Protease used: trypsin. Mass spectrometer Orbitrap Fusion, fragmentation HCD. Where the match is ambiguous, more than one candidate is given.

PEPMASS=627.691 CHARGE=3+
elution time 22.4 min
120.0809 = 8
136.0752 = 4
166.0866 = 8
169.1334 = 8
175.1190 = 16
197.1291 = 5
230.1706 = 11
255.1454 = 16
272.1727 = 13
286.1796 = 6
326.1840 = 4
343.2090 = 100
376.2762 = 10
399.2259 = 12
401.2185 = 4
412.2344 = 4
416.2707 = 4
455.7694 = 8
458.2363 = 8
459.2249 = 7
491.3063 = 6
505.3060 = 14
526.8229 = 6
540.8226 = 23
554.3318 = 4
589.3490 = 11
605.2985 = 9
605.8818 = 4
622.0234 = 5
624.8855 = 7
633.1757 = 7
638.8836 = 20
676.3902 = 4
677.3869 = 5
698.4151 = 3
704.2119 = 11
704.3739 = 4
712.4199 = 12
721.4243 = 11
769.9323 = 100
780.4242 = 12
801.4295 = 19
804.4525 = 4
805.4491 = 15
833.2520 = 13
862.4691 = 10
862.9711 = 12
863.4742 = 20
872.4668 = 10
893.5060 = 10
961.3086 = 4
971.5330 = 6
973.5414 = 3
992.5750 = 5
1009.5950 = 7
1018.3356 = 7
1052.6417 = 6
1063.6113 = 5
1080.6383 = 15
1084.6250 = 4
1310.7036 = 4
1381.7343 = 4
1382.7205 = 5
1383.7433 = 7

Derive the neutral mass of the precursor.
1880.051 Da, calculated as (m/z − 1.00728) × 3.

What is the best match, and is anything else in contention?
(+229.16)-ANRPELVAPVFN(+0.98)APR (secure, 99%)

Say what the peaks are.
b12++ = 769.9323, y3+ = 343.2090, b8++ = 540.8226, b10++ = 638.8836, y7+ = 801.4295, y1+ = 175.1190, y2-NH3+ = 255.1454, b8+ = 1080.6383, b13++ = 805.4491, b7++ = 505.3060, y2+ = 272.1727, b5-NH3+ = 780.4242, b11++ = 712.4199, b5++ = 399.2259, b9++ = 589.3490, tag ion = 230.1706, b6-NH3+ = 893.5060, y8+ = 872.4668, imm F = 120.0809, y4+ = 458.2363, b6++ = 455.7694, int(PV-CO) = 169.1334, int(PVFN(+0.98)) = 459.2249, b7+ = 1009.5950, a8+ = 1052.6417, y9+ = 971.5330, b3++ = 286.1796, b7-NH3+ = 992.5750, int(PV) = 197.1291, b8-NH3+ = 1063.6113, y7++ = 401.2185, y10+ = 1084.6250, y12+ = 1310.7036, y3-NH3+ = 326.1840, y6+ = 704.3739

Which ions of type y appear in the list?
y1, y2, y3, y4, y6, y7, y8, y9, y10 and y12.

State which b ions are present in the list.
b3, b5, b6, b7, b8, b9, b10, b11, b12 and b13.

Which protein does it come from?
Polycystin cation channel PKD1/PKD2 domain-containing protein (CHLRE_17g715300v5, A0A2K3CPX6), residues 480 to 494 (other genes whose proteins hold it: 1).